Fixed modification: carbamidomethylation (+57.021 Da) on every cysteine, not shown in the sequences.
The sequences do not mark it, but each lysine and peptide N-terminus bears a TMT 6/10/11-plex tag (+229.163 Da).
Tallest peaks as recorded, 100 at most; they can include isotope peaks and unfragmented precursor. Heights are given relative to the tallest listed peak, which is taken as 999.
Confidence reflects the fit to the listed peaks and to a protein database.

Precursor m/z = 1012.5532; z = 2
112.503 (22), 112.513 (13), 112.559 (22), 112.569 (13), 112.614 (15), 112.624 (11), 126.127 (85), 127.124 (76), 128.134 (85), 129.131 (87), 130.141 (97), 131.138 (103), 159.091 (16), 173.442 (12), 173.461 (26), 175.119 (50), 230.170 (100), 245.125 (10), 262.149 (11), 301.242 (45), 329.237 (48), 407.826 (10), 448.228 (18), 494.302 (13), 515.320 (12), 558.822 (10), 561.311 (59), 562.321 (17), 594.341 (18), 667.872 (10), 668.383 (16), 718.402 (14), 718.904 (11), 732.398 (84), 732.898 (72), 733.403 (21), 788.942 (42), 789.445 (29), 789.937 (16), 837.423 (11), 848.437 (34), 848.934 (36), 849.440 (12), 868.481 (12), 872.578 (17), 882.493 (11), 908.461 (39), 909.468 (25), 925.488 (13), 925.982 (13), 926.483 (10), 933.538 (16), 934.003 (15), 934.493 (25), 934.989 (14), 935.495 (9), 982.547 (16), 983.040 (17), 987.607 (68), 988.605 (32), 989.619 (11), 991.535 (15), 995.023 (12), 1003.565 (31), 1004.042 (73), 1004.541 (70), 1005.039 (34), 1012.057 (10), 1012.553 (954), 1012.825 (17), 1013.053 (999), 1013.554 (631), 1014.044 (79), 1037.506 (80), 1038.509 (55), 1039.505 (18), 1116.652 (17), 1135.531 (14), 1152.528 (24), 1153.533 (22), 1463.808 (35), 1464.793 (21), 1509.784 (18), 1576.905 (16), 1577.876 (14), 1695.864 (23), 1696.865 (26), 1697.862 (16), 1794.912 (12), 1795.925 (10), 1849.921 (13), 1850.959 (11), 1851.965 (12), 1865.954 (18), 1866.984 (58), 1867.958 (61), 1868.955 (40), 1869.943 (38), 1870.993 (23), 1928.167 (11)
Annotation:
y(1)	175.119
y(2)	262.149
y(3)	448.228
y(4)	561.311
y(6)	837.423
y(7)	908.461
y(8)	1037.506
y(9)	1152.528
y(10)	1509.784
y(11)	1695.864
y(11)^2	848.437
b(1)	329.237
b(2)	515.320
b(3)	872.578
b(4)	987.607
b(5)	1116.652
b(6)^2	594.341
b(7)^2	667.872
b(8)	1463.808
b(8)^2	732.398
b(9)	1576.905
b(9)^2	788.942
b(11)^2	925.488
y(2)-NH3	245.125
a(1)	301.242
precursor-H2O^2	1003.565
precursor-NH3^2	1004.042
precursor^2	1012.553
immonium W	159.091
whole tag	230.170
tag reporter	126.127
tag reporter	127.124
tag reporter	128.134
tag reporter	129.131
tag reporter	130.141
tag reporter	131.138
b(8)^2 isotope	732.898
b(8)^2 2nd isotope	733.403
b(9)^2 isotope	789.445
y(11)^2 isotope	848.934
y(11)^2 2nd isotope	849.440
y(7) isotope	909.468
b(11)^2 isotope	925.982
b(11)^2 2nd isotope	926.483
b(4) isotope	988.605
precursor-NH3^2 isotope	1004.541
precursor-NH3^2 2nd isotope	1005.039
precursor^2 isotope	1013.053
precursor^2 2nd isotope	1013.554
y(8) isotope	1038.509
y(8) 2nd isotope	1039.505
y(9) isotope	1153.533
y(11) isotope	1696.865
y(11) 2nd isotope	1697.862
Candidates:
- VWKDEAFEIWSR, 0.99
Modified residues: only the fixed ones
Formula: C90[13C]8H144N20[15N]2O24
Calculated mass: 2023.0933 Da
Precursor error: -0.7 ppm
Share of listed intensity explained: 84%
Bonds covered: 11 of 11
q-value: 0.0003

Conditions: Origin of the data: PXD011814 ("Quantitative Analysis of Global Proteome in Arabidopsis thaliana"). The sample under study is from Arabidopsis thaliana. Experimental condition: material: seedling. Protease for the digest: trypsin. Mass spectrometer Q Exactive, fragmentation HCD.